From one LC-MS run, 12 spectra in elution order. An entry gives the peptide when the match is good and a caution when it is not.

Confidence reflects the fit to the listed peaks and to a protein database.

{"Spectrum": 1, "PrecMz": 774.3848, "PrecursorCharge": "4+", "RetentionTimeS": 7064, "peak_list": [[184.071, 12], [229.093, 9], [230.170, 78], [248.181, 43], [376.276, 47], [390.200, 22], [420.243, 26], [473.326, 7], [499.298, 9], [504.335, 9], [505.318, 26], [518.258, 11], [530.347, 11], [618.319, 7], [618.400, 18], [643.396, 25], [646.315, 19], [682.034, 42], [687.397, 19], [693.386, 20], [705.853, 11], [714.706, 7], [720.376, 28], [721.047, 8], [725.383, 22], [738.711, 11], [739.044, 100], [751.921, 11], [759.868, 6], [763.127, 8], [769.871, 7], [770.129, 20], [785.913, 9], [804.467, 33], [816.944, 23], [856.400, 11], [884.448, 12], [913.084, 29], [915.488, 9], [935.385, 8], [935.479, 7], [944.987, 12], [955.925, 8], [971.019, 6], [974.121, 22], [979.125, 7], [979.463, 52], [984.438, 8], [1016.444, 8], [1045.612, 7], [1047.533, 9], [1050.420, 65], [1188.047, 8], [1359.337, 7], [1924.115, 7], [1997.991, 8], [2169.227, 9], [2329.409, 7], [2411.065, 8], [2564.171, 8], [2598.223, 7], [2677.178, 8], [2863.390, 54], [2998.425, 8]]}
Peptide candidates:
- [TMT6plex]-C[Carbamidomethyl]QQC[Carbamidomethyl]EDQQREEATRLQGELEK[TMT6plex] isolated at M+1 (almost certain, 99%)
Monoisotopic mass: 3092.5021 Da
Observed mass: 3093.510 Da (M+1 peak)
Residues the ladder does not order: C4-E5, Q7-E10, A12-R14, L15-Q16, G17-E18
Marked peaks: whole tag at 230.170, y(1) at 376.276, b(1) at 390.200, internal TRLQ at 499.298, y(2) at 505.318, b(2) at 518.258, a(3) at 618.319, y(3) at 618.400, b(3) at 646.315, y(15)+++ at 682.034, y(10)++ at 687.397, y(16)+++ at 720.376, y(11)++ at 751.921, p-NH3++++ at 769.871, y(5) at 804.467, y(6)-NH3 at 915.488, b(5) at 935.385, b(14)-NH3++ at 1016.444, y(7) at 1045.612, b(6) at 1050.420

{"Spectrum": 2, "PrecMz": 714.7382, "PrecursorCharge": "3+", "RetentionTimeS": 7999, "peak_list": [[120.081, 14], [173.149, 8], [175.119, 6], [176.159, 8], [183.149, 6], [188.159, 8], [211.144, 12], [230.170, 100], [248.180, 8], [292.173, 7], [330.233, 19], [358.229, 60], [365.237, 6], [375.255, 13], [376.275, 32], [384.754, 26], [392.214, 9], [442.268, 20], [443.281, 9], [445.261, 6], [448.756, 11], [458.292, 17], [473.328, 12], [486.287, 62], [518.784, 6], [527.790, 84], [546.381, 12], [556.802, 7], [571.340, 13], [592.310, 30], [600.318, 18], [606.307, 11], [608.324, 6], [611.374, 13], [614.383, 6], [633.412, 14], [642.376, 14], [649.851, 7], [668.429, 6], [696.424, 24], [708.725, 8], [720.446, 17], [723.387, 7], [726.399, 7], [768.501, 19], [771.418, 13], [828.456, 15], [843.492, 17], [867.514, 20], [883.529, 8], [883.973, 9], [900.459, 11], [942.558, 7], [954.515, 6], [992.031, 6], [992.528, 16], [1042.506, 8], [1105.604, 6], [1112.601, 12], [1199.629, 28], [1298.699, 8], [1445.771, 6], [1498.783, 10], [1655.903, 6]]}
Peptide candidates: none found
Observed mass: 2141.193 Da

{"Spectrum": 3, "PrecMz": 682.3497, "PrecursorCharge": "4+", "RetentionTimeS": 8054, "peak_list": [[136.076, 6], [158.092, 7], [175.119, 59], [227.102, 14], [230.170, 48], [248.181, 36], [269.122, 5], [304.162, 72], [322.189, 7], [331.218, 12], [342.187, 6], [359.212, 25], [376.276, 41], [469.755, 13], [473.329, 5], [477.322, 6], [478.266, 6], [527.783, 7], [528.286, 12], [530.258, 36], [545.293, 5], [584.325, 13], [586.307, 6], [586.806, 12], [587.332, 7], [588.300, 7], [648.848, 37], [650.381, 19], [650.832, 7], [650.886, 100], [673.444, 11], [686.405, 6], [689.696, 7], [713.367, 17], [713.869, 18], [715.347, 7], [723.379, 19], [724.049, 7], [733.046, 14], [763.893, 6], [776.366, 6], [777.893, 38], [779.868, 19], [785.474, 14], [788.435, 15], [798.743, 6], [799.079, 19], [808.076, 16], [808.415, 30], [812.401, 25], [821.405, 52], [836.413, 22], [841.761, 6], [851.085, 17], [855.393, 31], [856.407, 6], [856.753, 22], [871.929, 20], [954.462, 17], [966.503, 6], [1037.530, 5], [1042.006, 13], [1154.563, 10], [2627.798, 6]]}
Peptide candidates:
- [TMT6plex]-EQRGPWALEEESLVGREPEER isolated at M+1 (almost certain, 99%)
Monoisotopic mass: 2724.3670 Da
Observed mass: 2725.370 Da (M+1 peak)
Residues the ladder does not order: Q2-R3, G4-W6, L13-R16, P18-E19
Marked peaks: y(1)-NH3 at 158.092, y(1) at 175.119, internal EP at 227.102, whole tag at 230.170, y(2) at 304.162, b(3)++ at 322.189, a(1) at 331.218, b(4)-NH3++ at 342.187, b(1) at 359.212, b(7)++ at 527.783, b(7)++ isotope at 528.286, y(4) at 530.258, b(8)++ at 584.325, y(10)++ at 586.307, y(10)++ isotope at 586.806, b(9)++ at 648.848, y(11)++ at 650.832, b(16)+++ at 689.696, b(10)++ at 713.367, b(10)++ isotope at 713.869, y(12)++ at 715.347, b(11)++ at 777.893, y(13)++ at 779.868, b(19)+++ at 808.076, b(19)+++ isotope at 808.415, b(12)-H2O++ at 812.401, b(12)++ at 821.405, y(14)++ at 836.413, b(20)+++ at 851.085, y(7)-NH3 at 855.393, y(15)++ at 871.929, y(8)-NH3 at 954.462, b(6)-NH3 at 966.503, b(7)-NH3 at 1037.530, y(18)++ at 1042.006, y(10)-NH3 at 1154.563

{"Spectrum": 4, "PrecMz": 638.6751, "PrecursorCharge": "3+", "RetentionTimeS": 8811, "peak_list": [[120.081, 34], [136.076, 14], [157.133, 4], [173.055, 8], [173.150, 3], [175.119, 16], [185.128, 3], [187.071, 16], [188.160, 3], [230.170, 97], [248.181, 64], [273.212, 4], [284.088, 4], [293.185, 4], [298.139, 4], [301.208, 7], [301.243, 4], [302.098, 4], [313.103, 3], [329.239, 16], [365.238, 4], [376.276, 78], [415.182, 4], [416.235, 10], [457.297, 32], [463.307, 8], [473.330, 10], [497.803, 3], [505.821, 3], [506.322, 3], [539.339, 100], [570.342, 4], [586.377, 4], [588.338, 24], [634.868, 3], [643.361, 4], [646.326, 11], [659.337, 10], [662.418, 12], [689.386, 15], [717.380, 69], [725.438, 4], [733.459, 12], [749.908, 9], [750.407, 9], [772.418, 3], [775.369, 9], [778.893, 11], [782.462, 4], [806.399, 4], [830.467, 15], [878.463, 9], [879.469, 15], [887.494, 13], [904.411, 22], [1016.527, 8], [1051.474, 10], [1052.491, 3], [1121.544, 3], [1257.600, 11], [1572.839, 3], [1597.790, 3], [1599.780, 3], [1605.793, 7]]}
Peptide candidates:
- [TMT6plex]-VQMELGEDGSVYK[TMT6plex] isolated at M+1 (almost certain, 99%)
Monoisotopic mass: 1912.0018 Da
Observed mass: 1913.003 Da (M+1 peak)
Residues the ladder does not order: S10-V11
Marked peaks: imm Y at 136.076, internal DG at 173.055, internal GE at 187.071, whole tag at 230.170, internal GED-H2O at 284.088, a(1) at 301.243, internal GED at 302.098, b(1) at 329.239, y(1) at 376.276, internal LGED at 415.182, b(2) at 457.297, y(2) at 539.339, b(3) at 588.338, a(4) at 689.386, b(4) at 717.380, y(4) at 725.438, y(5) at 782.462, b(5) at 830.467, b(6) at 887.494, b(7) at 1016.527, b(10)-H2O at 1257.600

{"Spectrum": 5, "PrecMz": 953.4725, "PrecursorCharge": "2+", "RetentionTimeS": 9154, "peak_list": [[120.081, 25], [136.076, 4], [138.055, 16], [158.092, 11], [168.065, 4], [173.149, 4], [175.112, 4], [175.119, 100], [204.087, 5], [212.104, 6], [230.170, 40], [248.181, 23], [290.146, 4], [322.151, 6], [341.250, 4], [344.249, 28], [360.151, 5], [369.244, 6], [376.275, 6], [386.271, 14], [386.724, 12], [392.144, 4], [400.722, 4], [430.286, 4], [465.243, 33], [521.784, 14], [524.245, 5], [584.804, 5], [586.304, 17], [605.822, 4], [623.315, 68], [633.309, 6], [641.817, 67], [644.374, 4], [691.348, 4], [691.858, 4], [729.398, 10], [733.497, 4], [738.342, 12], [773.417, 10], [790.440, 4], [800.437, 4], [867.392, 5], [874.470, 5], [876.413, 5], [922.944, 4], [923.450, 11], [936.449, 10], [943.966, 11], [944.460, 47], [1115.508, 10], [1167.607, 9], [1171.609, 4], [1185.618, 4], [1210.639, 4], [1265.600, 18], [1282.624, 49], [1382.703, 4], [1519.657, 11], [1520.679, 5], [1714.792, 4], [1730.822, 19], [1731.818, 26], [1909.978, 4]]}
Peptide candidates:
- [TMT6plex]-RFQETFEDVFSDR isolated at M+1 (almost certain, 99%)
Monoisotopic mass: 1903.9267 Da
Observed mass: 1904.930 Da (M+1 peak)
Residues the ladder does not order: F2-E4, T5-F6, F10-S11
Marked peaks: imm F at 120.081, y(1)-NH3 at 158.092, y(1) at 175.119, whole tag at 230.170, y(2) at 290.146, y(3)-NH3 at 360.151, b(1) at 386.271, internal FED at 392.144, y(4) at 524.245, y(5) at 623.315, b(8)-NH3++ at 633.309, b(8)++ at 641.817, b(3)-NH3 at 644.374, b(9)++ at 691.348, y(6) at 738.342, b(4)-NH3 at 773.417, b(4) at 790.440, y(7) at 867.392, b(5)-NH3 at 874.470, p-H2O++ at 943.966, p-NH3++ at 944.460, y(9) at 1115.508, b(7) at 1167.607, b(8)-NH3 at 1265.600, b(8) at 1282.624, y(12) at 1519.657, b(12) at 1730.822, b(12) isotope at 1731.818

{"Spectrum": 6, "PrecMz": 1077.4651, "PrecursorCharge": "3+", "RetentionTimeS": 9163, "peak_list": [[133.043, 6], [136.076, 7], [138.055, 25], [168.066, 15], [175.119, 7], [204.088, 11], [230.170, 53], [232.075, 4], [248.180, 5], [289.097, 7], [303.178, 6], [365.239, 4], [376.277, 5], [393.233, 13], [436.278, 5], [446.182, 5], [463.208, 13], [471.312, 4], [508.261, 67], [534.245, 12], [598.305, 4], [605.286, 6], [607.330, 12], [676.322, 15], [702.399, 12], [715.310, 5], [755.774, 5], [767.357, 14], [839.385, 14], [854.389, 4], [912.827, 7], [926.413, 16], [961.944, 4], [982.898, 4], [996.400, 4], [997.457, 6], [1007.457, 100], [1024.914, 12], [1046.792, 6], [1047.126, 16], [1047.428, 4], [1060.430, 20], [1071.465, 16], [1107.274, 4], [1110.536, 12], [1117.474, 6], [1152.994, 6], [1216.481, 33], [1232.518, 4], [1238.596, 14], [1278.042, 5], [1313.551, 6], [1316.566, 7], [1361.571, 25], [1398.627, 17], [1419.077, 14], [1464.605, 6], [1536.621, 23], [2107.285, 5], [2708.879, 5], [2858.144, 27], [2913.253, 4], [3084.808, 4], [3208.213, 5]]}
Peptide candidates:
- [TMT6plex]-YDVC[Carbamidomethyl]SC[Carbamidomethyl]SDGREC[Carbamidomethyl]LC[Carbamidomethyl]GALASYAAAC[Carbamidomethyl]AGR isolated at M+1 (almost certain, 99%)
Monoisotopic mass: 3228.3718 Da
Observed mass: 3229.373 Da (M+1 peak)
Residues the ladder does not order: C6-D8, G9-R10, E11-L13, A25-G26
Marked peaks: imm C(cam) at 133.043, imm Y at 136.076, y(1) at 175.119, whole tag at 230.170, internal AC[Carbamidomethyl] at 232.075, internal C[Carbamidomethyl]GA at 289.097, y(3) at 303.178, a(1) at 365.239, b(1) at 393.233, y(4)-NH3 at 446.182, y(4) at 463.208, b(2) at 508.261, y(5) at 534.245, y(6) at 605.286, b(3) at 607.330, y(7) at 676.322, b(10)++ at 715.310, b(4) at 767.357, y(8) at 839.385, b(5) at 854.389, y(9) at 926.413, b(14)++ at 996.400, y(10) at 997.457, y(19)++ at 1007.457, b(15)++ at 1024.914, b(16)++ at 1060.430, p-NH3+++ at 1071.465, y(11) at 1110.536, b(8) at 1216.481, y(13) at 1238.596, y(25)++ at 1361.571, y(14) at 1398.627, y(26)++ at 1419.077

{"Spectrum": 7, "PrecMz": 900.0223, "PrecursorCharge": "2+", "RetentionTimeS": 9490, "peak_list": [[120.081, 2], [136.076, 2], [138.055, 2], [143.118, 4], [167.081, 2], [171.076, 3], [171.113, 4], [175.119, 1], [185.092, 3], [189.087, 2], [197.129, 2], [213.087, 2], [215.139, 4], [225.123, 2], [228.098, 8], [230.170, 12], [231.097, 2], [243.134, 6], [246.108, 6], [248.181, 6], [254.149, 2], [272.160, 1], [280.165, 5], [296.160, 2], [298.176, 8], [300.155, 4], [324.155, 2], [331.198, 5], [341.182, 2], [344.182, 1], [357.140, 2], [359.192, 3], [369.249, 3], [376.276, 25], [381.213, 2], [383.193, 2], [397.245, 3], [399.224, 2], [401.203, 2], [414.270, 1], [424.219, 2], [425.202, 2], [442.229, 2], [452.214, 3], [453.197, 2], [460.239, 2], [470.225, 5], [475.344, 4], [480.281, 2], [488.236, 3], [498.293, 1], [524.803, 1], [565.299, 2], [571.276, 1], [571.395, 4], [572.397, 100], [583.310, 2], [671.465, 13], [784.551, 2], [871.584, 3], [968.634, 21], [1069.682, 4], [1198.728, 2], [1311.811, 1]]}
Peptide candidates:
- STGLELETPSLVPVK[TMT6plex] (almost certain, 99%)
Monoisotopic mass: 1798.0291 Da
Observed mass: 1798.030 Da
Residues the ladder does not order: S1-T2
Marked peaks: internal GL-CO at 143.118, internal PS-H2O at 167.081, b(2)-H2O at 171.076, internal GL at 171.113, internal PS at 185.092, b(2) at 189.087, internal VP at 197.129, internal ET-H2O at 213.087, internal LE-CO at 215.139, internal LE-H2O at 225.123, b(3)-H2O at 228.098, whole tag at 230.170, internal ET at 231.097, internal LE at 243.134, b(3) at 246.108, internal TGL-H2O at 254.149, internal TGL at 272.160, internal PSL-H2O at 280.165, internal PSL at 298.176, internal GLE at 300.155, a(4) at 331.198, b(4)-H2O at 341.182, internal LET at 344.182, b(4) at 359.192, y(1) at 376.276, internal PSLV at 397.245, internal TPSL at 399.224, internal TGLE at 401.203, a(5) at 460.239, b(5)-H2O at 470.225, y(2) at 475.344, b(5) at 488.236, y(3) at 572.397, b(6)-H2O at 583.310, y(4) at 671.465, y(5) at 784.551, y(6) at 871.584, y(7) at 968.634, y(8) at 1069.682, y(9) at 1198.728, y(10) at 1311.811

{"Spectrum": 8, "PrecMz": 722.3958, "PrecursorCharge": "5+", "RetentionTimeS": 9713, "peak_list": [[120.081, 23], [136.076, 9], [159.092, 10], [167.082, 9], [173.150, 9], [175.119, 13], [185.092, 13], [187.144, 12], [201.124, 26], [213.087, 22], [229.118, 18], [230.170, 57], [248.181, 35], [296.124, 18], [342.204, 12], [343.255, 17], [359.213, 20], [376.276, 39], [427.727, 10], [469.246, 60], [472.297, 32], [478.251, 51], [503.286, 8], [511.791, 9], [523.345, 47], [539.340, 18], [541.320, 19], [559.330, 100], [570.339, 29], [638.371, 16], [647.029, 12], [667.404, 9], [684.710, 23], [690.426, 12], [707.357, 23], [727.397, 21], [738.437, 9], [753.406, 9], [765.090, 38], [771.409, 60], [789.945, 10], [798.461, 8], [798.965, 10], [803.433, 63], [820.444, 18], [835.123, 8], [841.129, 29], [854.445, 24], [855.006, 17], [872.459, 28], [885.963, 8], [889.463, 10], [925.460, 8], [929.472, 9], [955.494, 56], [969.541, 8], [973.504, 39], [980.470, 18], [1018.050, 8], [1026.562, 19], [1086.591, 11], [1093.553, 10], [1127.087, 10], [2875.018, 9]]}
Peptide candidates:
- [TMT6plex]-EISPDTTLLDLQNNDISELRK[TMT6plex]DDFK[TMT6plex] isolated at M+1 (almost certain, 98%)
Monoisotopic mass: 3605.9397 Da
Observed mass: 3606.943 Da (M+1 peak)
Residues the ladder does not order: P4-D5, N14-D15, S17-E18, L19-K21
Marked peaks: imm F at 120.081, internal SP-H2O at 167.082, internal SP at 185.092, internal IS at 201.124, internal PD at 213.087, internal LD at 229.118, whole tag at 230.170, internal LLD at 342.204, b(1) at 359.213, y(1) at 376.276, b(2) at 472.297, y(2) at 523.345, b(3)-H2O at 541.320, b(3) at 559.330, y(10)+++ at 570.339, y(3) at 638.371, y(13)+++ at 684.710, y(7)++ at 690.426, y(14)+++ at 727.397, y(4) at 753.406, y(15)+++ at 765.090, b(5) at 771.409, y(9)-NH3++ at 789.945, y(9)++ at 798.461, y(9)++ isotope at 798.965, y(16)+++ at 803.433, y(17)+++ at 841.129, b(6)-H2O at 854.445, y(10)++ at 855.006, b(6) at 872.459, b(7)-H2O at 955.494, y(12)++ at 969.541, b(7) at 973.504, y(13)-NH3++ at 1018.050, y(13)++ at 1026.562, b(8) at 1086.591

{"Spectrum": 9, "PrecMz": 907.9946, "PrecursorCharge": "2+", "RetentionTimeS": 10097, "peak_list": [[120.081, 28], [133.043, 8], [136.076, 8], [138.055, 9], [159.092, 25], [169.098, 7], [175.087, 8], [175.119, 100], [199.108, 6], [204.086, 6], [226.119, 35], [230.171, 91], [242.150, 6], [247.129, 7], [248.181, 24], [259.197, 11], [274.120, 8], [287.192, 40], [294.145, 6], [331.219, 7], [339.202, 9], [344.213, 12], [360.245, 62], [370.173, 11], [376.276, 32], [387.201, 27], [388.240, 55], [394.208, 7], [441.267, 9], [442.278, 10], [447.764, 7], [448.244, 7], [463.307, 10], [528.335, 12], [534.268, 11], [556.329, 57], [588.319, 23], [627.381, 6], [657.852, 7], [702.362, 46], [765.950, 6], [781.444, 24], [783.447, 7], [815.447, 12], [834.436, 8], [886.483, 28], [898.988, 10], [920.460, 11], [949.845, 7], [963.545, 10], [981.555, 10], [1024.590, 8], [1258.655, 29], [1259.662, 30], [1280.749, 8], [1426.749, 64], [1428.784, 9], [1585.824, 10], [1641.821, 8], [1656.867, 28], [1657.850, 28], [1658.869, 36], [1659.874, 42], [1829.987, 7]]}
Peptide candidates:
- [TMT6plex]-GTPAPQISWIFPDR isolated at M+1 (almost certain, 99%)
Monoisotopic mass: 1812.9726 Da
Observed mass: 1813.975 Da (M+1 peak)
Residues the ladder does not order: P3-A4, P5-Q6, W9-I10, P12-D13
Marked peaks: imm F at 120.081, imm W at 159.092, internal PA at 169.098, y(1) at 175.119, internal TP at 199.108, internal PQ at 226.119, whole tag at 230.171, internal QI at 242.150, a(1) at 259.197, internal SW at 274.120, b(1) at 287.192, internal PQI at 339.202, a(2) at 360.245, y(3)-NH3 at 370.173, y(3) at 387.201, b(2) at 388.240, internal PAPQ at 394.208, a(4) at 528.335, y(4) at 534.268, b(4) at 556.329, b(6) at 781.444, p-NH3++ at 898.988, y(7) at 920.460, b(8)-H2O at 963.545, b(8) at 981.555, y(10) at 1258.655, y(10) isotope at 1259.662, y(12) at 1426.749

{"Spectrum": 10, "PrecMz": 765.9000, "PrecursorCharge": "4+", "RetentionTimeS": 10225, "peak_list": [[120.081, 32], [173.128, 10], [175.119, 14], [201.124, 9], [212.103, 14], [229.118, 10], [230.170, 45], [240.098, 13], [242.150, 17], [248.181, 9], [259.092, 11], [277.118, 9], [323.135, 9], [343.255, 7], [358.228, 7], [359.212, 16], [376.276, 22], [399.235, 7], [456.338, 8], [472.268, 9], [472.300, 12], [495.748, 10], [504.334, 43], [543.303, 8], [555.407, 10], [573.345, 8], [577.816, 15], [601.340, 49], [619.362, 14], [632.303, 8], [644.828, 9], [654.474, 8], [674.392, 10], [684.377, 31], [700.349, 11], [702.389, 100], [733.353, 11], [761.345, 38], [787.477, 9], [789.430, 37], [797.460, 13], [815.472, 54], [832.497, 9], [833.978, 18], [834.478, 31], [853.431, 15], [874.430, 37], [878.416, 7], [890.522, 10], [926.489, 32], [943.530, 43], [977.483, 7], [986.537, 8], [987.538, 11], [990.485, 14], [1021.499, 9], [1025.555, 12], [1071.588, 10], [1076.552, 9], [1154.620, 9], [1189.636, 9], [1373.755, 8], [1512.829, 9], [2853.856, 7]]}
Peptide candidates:
- [TMT6plex]-ELETLQQTVEELQAQVHSM[Oxidation]DGAK[TMT6plex] isolated at M+2 (almost certain, 98%)
Monoisotopic mass: 3057.5694 Da
Observed mass: 3059.571 Da (M+2 peak)
Residues the ladder does not order: T8-Q13, A14-V16, S18-M19, G21-A22
Marked peaks: internal TV-CO at 173.128, internal TV at 201.124, internal VE at 229.118, whole tag at 230.170, internal LQ at 242.150, internal EE at 259.092, b(1) at 359.212, y(1) at 376.276, b(2) at 472.300, y(7)++ at 495.748, y(3) at 504.334, a(3) at 573.345, b(3) at 601.340, y(4) at 619.362, y(10)++ at 644.828, a(4) at 674.392, b(4)-H2O at 684.377, y(11)-NH3++ at 700.349, b(4) at 702.389, a(5) at 787.477, y(6)-CH4SO at 789.430, b(5)-H2O at 797.460, b(5) at 815.472, y(6) at 853.431, y(7)-CH4SO at 926.489, b(6) at 943.530, y(7) at 990.485, y(8)-CH4SO at 1025.555, b(7) at 1071.588, b(8)-H2O at 1154.620

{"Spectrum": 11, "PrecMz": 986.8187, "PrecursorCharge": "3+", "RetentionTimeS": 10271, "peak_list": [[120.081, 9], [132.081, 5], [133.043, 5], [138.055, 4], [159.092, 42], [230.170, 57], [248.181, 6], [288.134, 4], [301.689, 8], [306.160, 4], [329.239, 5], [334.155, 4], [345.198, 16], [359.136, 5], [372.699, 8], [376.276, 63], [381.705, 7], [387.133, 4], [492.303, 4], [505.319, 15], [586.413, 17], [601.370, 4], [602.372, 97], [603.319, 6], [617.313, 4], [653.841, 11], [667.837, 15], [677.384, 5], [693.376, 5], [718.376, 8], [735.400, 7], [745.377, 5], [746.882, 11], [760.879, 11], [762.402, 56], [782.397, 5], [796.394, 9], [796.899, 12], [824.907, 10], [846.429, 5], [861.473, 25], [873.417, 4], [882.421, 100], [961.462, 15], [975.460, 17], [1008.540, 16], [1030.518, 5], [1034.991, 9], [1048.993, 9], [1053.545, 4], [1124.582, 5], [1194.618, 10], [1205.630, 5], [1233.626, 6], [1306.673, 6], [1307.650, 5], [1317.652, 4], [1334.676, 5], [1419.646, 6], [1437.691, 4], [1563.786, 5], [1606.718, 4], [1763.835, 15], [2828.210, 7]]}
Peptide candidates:
- [TMT6plex]-DSFRPSAGWTWAGDWFVC[Carbamidomethyl]PEK[TMT6plex] isolated at M+1 (almost certain, 99%)
Monoisotopic mass: 2956.4372 Da
Observed mass: 2957.434 Da (M+1 peak)
Residues the ladder does not order: S2-R4, P5-W9
Marked peaks: imm F at 120.081, imm C(cam) at 133.043, imm W at 159.092, whole tag at 230.170, internal WT at 288.134, y(3)++ at 301.689, internal WF-CO at 306.160, internal WF at 334.155, b(1) at 345.198, internal GDW at 359.136, y(4)-H2O++ at 372.699, y(1) at 376.276, y(4)++ at 381.705, internal C[Carbamidomethyl]PE at 387.133, y(2) at 505.319, y(3) at 602.372, b(9)++ at 617.313, b(10)++ at 667.837, b(4)-NH3 at 718.376, b(4) at 735.400, y(4)-NH3 at 745.377, b(11)++ at 760.879, y(4) at 762.402, b(12)++ at 796.394, b(12)++ isotope at 796.899, b(13)++ at 824.907, y(5) at 861.473, b(14)-H2O++ at 873.417, b(14)++ at 882.421, b(15)++ at 975.460, y(6) at 1008.540, b(8)-NH3 at 1030.518, b(16)++ at 1048.993, y(7) at 1194.618, a(9) at 1205.630, b(9) at 1233.626, a(10) at 1306.673, b(10)-NH3 at 1317.652, b(10) at 1334.676, b(14) at 1763.835

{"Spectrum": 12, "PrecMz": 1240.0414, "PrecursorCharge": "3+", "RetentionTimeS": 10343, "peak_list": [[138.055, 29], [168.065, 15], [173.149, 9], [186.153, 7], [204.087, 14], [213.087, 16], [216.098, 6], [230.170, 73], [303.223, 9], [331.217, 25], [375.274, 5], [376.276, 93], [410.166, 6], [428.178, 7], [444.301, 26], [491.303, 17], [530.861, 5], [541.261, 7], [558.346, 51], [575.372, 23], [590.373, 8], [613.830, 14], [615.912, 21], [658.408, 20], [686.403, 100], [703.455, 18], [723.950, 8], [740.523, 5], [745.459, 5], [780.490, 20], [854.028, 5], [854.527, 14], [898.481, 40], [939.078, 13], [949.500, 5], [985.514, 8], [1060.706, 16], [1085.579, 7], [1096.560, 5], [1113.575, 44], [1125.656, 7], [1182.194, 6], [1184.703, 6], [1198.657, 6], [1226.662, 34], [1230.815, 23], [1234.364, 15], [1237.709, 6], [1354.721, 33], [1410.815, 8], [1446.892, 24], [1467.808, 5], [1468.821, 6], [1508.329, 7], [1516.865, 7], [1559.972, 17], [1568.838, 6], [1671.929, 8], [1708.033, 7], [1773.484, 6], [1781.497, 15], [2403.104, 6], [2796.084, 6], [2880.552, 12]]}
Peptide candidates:
- [TMT6plex]-TLNQPDSQLQLTTGNGLFLSEGLK[TMT6plex]LVDK[TMT6plex] isolated at M+1 (highly likely, 85%)
- [TMT6plex]-TLNQPDSQLQLTTGN[Deamidated]GLFLSEGLK[TMT6plex]LVDK[TMT6plex] (less likely, 10%)
Monoisotopic mass: 3716.0969 Da
Observed mass: 3717.102 Da (M+1 peak)
Residues the ladder does not order: P5-D6, T13-N15, G16-L17, S20-E21, G22-L23
Marked peaks for the first candidate: internal PD at 213.087, internal SQ at 216.098, whole tag at 230.170, a(1) at 303.223, b(1) at 331.217, y(1) at 376.276, internal QPDS at 428.178, b(2) at 444.301, y(2) at 491.303, y(5)++ at 530.861, internal PDSQL at 541.261, b(3) at 558.346, y(3) at 590.373, y(7)++ at 615.912, a(4) at 658.408, b(4) at 686.403, y(4) at 703.455, y(9)++ at 723.950, y(10)++ at 780.490, y(11)++ at 854.028, y(11)++ isotope at 854.527, b(6) at 898.481, y(13)++ at 939.078, b(7) at 985.514, y(5) at 1060.706, a(8) at 1085.579, b(8) at 1113.575, y(17)++ at 1125.656, y(18)++ at 1182.194, a(9) at 1198.657, b(9) at 1226.662, y(7) at 1230.815, y(19)-NH3++ at 1237.709, b(10) at 1354.721, y(9) at 1446.892, b(11) at 1467.808, b(11) isotope at 1468.821, y(10) at 1559.972, b(12) at 1568.838

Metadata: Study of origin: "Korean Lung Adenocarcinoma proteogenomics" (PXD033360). This one is from Homo sapiens. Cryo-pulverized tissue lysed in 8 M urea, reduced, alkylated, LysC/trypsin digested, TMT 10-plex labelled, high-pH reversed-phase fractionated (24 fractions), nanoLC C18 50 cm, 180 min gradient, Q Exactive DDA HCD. The peptides come from proteins digested with trypsin. Fragment spectra were generated by HCD and measured on Q Exactive.